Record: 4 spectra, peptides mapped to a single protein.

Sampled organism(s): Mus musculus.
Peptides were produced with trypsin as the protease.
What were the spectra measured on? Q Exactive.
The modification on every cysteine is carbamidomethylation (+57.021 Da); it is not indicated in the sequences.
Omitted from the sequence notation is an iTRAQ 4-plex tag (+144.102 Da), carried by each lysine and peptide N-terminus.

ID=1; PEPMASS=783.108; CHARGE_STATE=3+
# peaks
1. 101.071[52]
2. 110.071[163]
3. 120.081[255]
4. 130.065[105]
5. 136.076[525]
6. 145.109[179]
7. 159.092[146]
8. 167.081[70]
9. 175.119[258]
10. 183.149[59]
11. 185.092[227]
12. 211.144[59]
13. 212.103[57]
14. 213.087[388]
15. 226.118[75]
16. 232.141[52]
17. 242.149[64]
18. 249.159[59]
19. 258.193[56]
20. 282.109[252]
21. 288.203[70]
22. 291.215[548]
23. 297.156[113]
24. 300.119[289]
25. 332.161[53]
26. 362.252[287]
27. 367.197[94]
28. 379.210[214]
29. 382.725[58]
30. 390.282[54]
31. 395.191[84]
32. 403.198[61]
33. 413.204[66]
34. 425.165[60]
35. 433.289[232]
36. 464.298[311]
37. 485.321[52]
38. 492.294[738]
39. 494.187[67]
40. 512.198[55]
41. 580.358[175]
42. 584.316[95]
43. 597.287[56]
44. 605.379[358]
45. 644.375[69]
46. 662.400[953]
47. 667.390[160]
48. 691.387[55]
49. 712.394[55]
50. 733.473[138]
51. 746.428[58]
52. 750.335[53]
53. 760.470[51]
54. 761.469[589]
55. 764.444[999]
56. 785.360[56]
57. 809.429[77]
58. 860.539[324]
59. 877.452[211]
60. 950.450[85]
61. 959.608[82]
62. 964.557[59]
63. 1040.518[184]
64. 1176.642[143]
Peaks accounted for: 120.081 -> Imm-F, 145.109 -> tag ion, 167.081 -> internal PS-H2O, 183.149 -> internal LP-CO, 185.092 -> internal PS, 211.144 -> internal LP, 213.087 -> internal PD, 232.141 -> b1, 282.109 -> internal PDS-H2O, 291.215 -> y1, 300.119 -> internal PDS, 332.161 -> internal PSF, 362.252 -> y2, 379.210 -> b2, 382.725 -> y6^2+, 403.198 -> internal PSFA, 413.204 -> internal PDSL, 425.165 -> internal PDPD, 433.289 -> y3, 464.298 -> a3, 492.294 -> b3, 512.198 -> internal PDPDS, 580.358 -> y4, 597.287 -> internal PDSLPS, 605.379 -> b4, 662.400 -> b5, 667.390 -> y5, 733.473 -> a6, 746.428 -> y6-H2O, 761.469 -> b6, 764.444 -> y6, 860.539 -> b7, 959.608 -> b8, 964.557 -> y8, 1176.642 -> y10
Sequence: SFLIGVVVPDPDSLPSFAAK
Est. probability: 99%

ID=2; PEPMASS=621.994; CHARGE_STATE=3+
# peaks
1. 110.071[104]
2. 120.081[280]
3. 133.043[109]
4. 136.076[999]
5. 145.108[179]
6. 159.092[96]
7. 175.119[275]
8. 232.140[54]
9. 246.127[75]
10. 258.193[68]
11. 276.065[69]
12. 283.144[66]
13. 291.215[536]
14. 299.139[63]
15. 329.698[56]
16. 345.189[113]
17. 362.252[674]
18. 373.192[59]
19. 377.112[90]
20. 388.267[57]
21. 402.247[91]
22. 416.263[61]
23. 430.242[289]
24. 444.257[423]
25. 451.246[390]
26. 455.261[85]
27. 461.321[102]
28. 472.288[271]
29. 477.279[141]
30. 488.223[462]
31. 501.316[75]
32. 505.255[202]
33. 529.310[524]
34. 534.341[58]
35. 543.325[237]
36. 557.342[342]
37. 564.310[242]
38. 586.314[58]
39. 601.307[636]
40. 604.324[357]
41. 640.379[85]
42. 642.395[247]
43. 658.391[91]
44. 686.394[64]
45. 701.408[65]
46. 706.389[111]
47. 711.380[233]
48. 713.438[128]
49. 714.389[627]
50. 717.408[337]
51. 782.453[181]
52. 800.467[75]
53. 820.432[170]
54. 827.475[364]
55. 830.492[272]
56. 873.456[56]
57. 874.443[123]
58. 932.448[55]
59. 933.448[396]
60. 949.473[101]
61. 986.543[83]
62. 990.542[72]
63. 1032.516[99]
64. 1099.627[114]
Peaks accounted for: 120.081 -> Imm-F, 136.076 -> Imm-Y, 145.108 -> tag ion, 291.215 -> y1, 362.252 -> y2, 373.192 -> b2, 477.279 -> y3, 488.223 -> b3, 564.310 -> y4, 601.307 -> b4, 686.394 -> a5, 711.380 -> y5, 714.389 -> b5, 827.475 -> b6, 874.443 -> y6, 990.542 -> b7
Sequence: NNDLILYYFSDAK
Est. probability: 99%

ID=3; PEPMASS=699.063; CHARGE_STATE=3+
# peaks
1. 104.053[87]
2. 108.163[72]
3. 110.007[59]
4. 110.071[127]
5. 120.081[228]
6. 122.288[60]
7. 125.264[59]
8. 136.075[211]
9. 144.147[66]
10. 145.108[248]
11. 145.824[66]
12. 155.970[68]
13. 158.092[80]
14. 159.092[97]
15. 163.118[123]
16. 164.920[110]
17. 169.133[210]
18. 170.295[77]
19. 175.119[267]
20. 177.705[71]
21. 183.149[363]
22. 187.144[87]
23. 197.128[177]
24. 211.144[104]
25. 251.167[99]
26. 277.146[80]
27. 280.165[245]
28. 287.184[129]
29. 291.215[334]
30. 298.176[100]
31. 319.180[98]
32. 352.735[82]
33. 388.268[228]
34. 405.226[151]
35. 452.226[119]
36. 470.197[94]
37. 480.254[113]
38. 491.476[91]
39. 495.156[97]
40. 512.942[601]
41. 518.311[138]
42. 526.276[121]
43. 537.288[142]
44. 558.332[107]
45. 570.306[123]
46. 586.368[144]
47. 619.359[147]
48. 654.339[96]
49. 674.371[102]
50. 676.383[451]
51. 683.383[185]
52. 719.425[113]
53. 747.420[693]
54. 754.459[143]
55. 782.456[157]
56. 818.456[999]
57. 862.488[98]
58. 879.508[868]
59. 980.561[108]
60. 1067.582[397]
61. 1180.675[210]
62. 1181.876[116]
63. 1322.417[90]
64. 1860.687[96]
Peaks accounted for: 104.053 -> Imm-M, 120.081 -> Imm-F, 145.108 -> tag ion, 158.092 -> y1-NH3, 169.133 -> internal PV-CO, 175.119 -> y1, 183.149 -> internal PI-CO, 197.128 -> internal PV, 211.144 -> internal PI, 277.146 -> y4-NH3^2+, 280.165 -> internal PIS-H2O, 298.176 -> internal PIS, 405.226 -> b2, 452.226 -> y3-NH3, 518.311 -> b3, 558.332 -> internal PVLTF, 570.306 -> y4, 619.359 -> b4, 676.383 -> b5, 683.383 -> y5, 719.425 -> a6, 747.420 -> b6, 754.459 -> b7-CH4SO, 782.456 -> y6, 818.456 -> b7, 862.488 -> y7-NH3, 879.508 -> y7, 980.561 -> y8, 1067.582 -> y9, 1180.675 -> y10
Sequence: LM[+15.9949]ITGAAPISTPVLTFFR
Est. probability: 99%

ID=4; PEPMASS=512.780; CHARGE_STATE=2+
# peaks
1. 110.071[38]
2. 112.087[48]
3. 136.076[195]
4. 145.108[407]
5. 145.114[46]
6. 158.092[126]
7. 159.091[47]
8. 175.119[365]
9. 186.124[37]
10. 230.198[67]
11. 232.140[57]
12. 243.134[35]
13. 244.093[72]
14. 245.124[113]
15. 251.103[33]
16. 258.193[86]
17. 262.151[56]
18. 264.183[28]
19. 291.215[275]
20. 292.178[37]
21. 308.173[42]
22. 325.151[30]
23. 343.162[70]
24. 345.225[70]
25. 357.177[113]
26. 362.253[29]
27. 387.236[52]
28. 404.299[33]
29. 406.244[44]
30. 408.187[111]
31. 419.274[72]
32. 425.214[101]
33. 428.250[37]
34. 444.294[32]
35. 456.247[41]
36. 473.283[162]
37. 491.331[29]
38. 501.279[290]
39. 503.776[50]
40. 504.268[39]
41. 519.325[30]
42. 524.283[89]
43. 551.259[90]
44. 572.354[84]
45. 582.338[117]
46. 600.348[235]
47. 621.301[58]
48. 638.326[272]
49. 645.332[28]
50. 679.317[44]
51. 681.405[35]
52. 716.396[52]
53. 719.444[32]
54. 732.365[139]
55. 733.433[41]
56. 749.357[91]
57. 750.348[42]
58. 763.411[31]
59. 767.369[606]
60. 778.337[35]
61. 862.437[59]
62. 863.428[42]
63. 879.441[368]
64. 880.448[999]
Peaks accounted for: 112.087 -> Imm-R-NH3, 136.076 -> Imm-Y, 145.108 -> tag ion, 158.092 -> y1-NH3, 175.119 -> y1, 230.198 -> a1, 244.093 -> internal EN, 245.124 -> y2-NH3, 251.103 -> internal YS, 258.193 -> b1, 262.151 -> y2, 325.151 -> internal ENV-H2O, 343.162 -> internal ENV, 387.236 -> b2, 408.187 -> y3-NH3, 425.214 -> y3, 473.283 -> a3, 501.279 -> b3, 503.776 -> p-H2O^2+, 504.268 -> p-NH3^2+, 524.283 -> y4, 572.354 -> a4, 582.338 -> b4-H2O, 600.348 -> b4, 621.301 -> y5-NH3, 638.326 -> y5, 749.357 -> y6-H2O, 750.348 -> y6-NH3, 763.411 -> b5, 767.369 -> y6
Sequence: IENVYSR
Est. probability: 99%

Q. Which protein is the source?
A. Long-chain-fatty-acid--CoA ligase 5 (Acsl5, Q8JZR0).

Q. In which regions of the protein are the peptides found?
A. NNDLILYYFSDAK (63-75), LMITGAAPISTPVLTFFR (415-432), IENVYSR (558-564), SFLIGVVVPDPDSLPSFAAK (580-599).

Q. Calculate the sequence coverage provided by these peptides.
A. That is 58 of 683 residues, so 8%.